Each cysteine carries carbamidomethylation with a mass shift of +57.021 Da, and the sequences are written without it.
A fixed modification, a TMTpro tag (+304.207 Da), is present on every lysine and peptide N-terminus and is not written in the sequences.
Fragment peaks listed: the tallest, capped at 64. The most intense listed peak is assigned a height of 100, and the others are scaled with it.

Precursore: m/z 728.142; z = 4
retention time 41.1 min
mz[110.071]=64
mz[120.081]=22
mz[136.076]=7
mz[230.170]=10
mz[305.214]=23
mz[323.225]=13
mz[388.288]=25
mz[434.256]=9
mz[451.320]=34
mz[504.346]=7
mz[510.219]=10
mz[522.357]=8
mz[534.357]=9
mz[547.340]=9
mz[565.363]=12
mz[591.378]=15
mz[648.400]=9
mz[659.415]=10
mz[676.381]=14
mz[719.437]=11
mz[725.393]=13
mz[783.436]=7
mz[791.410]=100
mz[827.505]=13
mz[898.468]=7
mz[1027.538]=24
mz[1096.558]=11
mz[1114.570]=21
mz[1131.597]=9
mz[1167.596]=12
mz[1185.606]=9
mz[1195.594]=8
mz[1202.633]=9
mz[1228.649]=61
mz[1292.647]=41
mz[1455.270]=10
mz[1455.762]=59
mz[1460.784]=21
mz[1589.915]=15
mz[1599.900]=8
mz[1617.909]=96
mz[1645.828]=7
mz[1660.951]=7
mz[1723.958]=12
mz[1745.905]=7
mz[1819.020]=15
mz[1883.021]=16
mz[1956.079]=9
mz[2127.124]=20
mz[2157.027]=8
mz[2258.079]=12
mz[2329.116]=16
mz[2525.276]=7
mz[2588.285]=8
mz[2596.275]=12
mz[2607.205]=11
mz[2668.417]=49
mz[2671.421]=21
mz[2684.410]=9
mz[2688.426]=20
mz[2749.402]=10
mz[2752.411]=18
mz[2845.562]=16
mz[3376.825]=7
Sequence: ELEDVHSAKPPEADANM(ox)K
Conf.: almost certain
Alternatives: nothing close
Mods: oxidation on M17; Chemical formula: C107[13C]21H208N26[15N]6O41S; Explained intensity: 60%; Bonds covered: 12 of 17; Neutral mass: 2908.539 Da
Peak identities:
mz[110.071]=64 (immonium H)
mz[120.081]=22 (?)
mz[136.076]=7 (?)
mz[230.170]=10 (?)
mz[305.214]=23 (cleaved tag)
mz[323.225]=13 (?)
mz[388.288]=25 (?)
mz[434.256]=9 (b1)
mz[451.320]=34 (y1)
mz[504.346]=7 (int(AK))
mz[510.219]=10 (int(PPEAD))
mz[522.357]=8 (?)
mz[534.357]=9 (y2-64)
mz[547.340]=9 (b2)
mz[565.363]=12 (?)
mz[591.378]=15 (int(SAK))
mz[648.400]=9 (y3-64)
mz[659.415]=10 (?)
mz[676.381]=14 (b3)
mz[719.437]=11 (y4-64)
mz[725.393]=13 (?)
mz[783.436]=7 (y4)
mz[791.410]=100 (b4)
mz[827.505]=13 (?)
mz[898.468]=7 (y5)
mz[1027.538]=24 (b6)
mz[1096.558]=11 (b7-18)
mz[1114.570]=21 (b7)
mz[1131.597]=9 (y8-64)
mz[1167.596]=12 (b8-18)
mz[1185.606]=9 (b8)
mz[1195.594]=8 (y8)
mz[1202.633]=9 (?)
mz[1228.649]=61 (y9-64)
mz[1292.647]=41 (y9)
mz[1455.270]=10 (prec^2+)
mz[1455.762]=59 (?)
mz[1460.784]=21 (?)
mz[1589.915]=15 (a9)
mz[1599.900]=8 (b9-18)
mz[1617.909]=96 (b9)
mz[1645.828]=7 (?)
mz[1660.951]=7 (y10-64)
mz[1723.958]=12 (?)
mz[1745.905]=7 (?)
mz[1819.020]=15 (y12-64)
mz[1883.021]=16 (y12)
mz[1956.079]=9 (y13-64)
mz[2127.124]=20 (b14)
mz[2157.027]=8 (?)
mz[2258.079]=12 (?)
mz[2329.116]=16 (?)
mz[2525.276]=7 (?)
mz[2588.285]=8 (?)
mz[2596.275]=12 (?)
mz[2607.205]=11 (?)
mz[2668.417]=49 (?)
mz[2671.421]=21 (?)
mz[2684.410]=9 (?)
mz[2688.426]=20 (?)
mz[2749.402]=10 (?)
mz[2752.411]=18 (?)
mz[2845.562]=16 (?)
mz[3376.825]=7 (?)

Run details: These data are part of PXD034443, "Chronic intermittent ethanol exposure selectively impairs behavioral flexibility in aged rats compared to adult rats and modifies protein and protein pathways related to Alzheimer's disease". This one is from Rattus norvegicus. Digestion was done with trypsin. Instrument = Q Exactive HF.